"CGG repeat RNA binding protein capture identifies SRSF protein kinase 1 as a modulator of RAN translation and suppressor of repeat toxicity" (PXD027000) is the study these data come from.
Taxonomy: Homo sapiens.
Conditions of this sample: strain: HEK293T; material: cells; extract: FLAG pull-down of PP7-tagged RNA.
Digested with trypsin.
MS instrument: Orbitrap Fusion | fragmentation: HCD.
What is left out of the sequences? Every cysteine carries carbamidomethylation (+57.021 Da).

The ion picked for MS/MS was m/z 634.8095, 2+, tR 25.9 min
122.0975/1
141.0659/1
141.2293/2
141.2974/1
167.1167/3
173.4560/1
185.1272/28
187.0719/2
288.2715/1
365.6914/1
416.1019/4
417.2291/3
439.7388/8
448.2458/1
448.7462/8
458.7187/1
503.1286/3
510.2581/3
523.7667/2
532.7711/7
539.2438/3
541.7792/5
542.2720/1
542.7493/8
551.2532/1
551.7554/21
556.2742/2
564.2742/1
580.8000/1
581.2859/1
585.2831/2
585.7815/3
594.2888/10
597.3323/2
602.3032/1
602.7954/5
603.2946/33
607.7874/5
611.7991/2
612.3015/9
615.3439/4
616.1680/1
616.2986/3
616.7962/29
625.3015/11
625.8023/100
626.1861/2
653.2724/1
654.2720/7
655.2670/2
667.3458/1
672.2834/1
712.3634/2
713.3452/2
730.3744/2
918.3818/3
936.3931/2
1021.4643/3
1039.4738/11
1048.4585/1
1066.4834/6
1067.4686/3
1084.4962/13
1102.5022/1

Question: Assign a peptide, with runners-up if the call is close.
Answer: GEADR(+10)DTYR(+10)R(+10) (prob. 0.99)

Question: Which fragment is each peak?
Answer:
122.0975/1 [?]
141.0659/1 [?]
141.2293/2 [?]
141.2974/1 [?]
167.1167/3 [y1-18]
173.4560/1 [?]
185.1272/28 [y1]
187.0719/2 [b2]
288.2715/1 [?]
365.6914/1 [y5(2+)]
416.1019/4 [?]
417.2291/3 [?]
439.7388/8 [y6-18(2+)]
448.2458/1 [?]
448.7462/8 [y6(2+)]
458.7187/1 [?]
503.1286/3 [?]
510.2581/3 [?]
523.7667/2 [?]
532.7711/7 [y8-18(2+)]
539.2438/3 [b5]
541.7792/5 [y8(2+)]
542.2720/1 [?]
542.7493/8 [b9(2+)]
551.2532/1 [?]
551.7554/21 [?]
556.2742/2 [?]
564.2742/1 [?]
580.8000/1 [?]
581.2859/1 [?]
585.2831/2 [?]
585.7815/3 [?]
594.2888/10 [?]
597.3323/2 [y4-18]
602.3032/1 [?]
602.7954/5 [?]
603.2946/33 [?]
607.7874/5 [?]
611.7991/2 [?]
612.3015/9 [?]
615.3439/4 [y4]
616.1680/1 [?]
616.2986/3 [?]
616.7962/29 [?]
625.3015/11 [?]
625.8023/100 [precursor-18(2+)]
626.1861/2 [?]
653.2724/1 [?]
654.2720/7 [b6]
655.2670/2 [?]
667.3458/1 [?]
672.2834/1 [?]
712.3634/2 [y5-18]
713.3452/2 [y5-17]
730.3744/2 [y5]
918.3818/3 [b8]
936.3931/2 [?]
1021.4643/3 [?]
1039.4738/11 [?]
1048.4585/1 [?]
1066.4834/6 [b9-18]
1067.4686/3 [b9-17]
1084.4962/13 [b9]
1102.5022/1 [?]